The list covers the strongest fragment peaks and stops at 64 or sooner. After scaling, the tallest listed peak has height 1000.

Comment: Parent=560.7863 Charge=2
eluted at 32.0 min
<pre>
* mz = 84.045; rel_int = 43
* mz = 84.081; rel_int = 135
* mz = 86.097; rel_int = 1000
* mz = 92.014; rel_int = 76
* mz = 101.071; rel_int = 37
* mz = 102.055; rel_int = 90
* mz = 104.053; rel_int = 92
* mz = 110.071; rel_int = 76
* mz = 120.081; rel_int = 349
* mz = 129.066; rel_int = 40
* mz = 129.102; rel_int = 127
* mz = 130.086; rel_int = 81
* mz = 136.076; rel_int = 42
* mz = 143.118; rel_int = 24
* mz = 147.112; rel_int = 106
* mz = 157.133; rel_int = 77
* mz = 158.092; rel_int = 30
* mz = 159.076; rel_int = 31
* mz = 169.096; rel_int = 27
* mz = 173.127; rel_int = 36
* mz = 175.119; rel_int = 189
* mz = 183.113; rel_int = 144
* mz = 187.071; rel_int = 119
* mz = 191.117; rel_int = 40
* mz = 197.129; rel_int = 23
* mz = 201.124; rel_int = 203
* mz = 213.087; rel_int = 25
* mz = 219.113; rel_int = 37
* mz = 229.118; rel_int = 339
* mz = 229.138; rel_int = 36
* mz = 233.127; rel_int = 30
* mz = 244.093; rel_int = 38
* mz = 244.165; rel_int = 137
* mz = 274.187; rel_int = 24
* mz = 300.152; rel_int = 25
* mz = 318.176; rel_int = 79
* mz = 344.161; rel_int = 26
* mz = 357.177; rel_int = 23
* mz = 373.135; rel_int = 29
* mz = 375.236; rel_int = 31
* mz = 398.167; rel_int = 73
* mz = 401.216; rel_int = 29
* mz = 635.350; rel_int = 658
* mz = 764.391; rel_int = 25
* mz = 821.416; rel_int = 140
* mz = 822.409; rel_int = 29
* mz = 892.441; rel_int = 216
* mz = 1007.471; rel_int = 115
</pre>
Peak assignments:
mz,ion
175.119,y1
274.187,y2
375.236,y3
635.350,y5
318.176,y5++
764.391,y6
821.416,y7
892.441,y8
1007.471,y9
229.118,b2
300.152,b3
357.177,b4
158.092,y1-NH3
201.124,a2
101.071,AG-CO internal
129.066,AG internal
159.076,DA-CO internal
187.071,DA internal
244.093,DAG internal
373.135,DAGE internal
84.045,Imm-E-H2O
86.097,Imm-L/I
102.055,Imm-E
136.076,Imm-Y
Best candidate: LDAGEPYTVR, 99%
Modified residues: none | Chemical formula: C49H77N13O17 | Error: +1.8 ppm | Share of listed intensity explained: 66% | Bonds covered: 8 of 9 | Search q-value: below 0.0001 | From protein: glutamate--tRNA ligase (PANT1444_LOCUS14954, A0A7S0EZM0) | Organism: Phaeocystis antarctica | Residues the ladder does not order: P6-Y7

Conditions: This one is from Phaeocystis antarctica. The proteins had been digested by trypsin. Spectrometer: Q Exactive.